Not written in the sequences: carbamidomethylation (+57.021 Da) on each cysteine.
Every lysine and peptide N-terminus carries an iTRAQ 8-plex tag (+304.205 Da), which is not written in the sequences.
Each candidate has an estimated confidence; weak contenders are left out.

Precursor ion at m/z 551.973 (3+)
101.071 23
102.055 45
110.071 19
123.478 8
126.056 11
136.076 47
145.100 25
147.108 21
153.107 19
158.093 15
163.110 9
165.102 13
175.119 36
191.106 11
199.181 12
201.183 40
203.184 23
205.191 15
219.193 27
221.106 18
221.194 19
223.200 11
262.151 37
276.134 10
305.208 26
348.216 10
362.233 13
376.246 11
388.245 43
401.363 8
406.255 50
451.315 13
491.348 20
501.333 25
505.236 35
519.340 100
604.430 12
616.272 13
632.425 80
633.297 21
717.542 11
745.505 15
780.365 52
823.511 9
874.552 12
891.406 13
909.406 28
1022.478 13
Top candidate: TLLLEFQNESR
Certainty: very strong, 99%
Also possible: nothing close
PTMs: only the fixed ones | Elemental formula: C66[13C]7H120N19[15N]O23 | Theoretical neutral mass: 1652.9040 Da | Bond coverage: 9 of 10 | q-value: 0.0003 | Observed mass: 1652.897 Da
What each peak is: 101.071 -> Imm-Q | 102.055 -> Imm-E | 158.093 -> y1-17 | 175.119 -> y1 | 262.151 -> y2 | 276.134 -> internal FQ | 406.255 -> b1 | 491.348 -> a2 | 501.333 -> b2-18 | 505.236 -> y4 | 519.340 -> b2 | 604.430 -> a3 | 616.272 -> y5-17 | 632.425 -> b3 | 633.297 -> y5 | 745.505 -> b4 | 780.365 -> y6 | 874.552 -> b5 | 891.406 -> y7-18 | 909.406 -> y7 | 1022.478 -> y8

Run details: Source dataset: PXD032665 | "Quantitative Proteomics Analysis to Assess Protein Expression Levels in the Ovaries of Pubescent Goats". Sample species: Capra hircus. Experimental condition: strain: Anhui white goat; material: ovary; itraq mix: prepubertal and pubertal ovaries. Proteins were digested with trypsin. The data come from Q Exactive HF.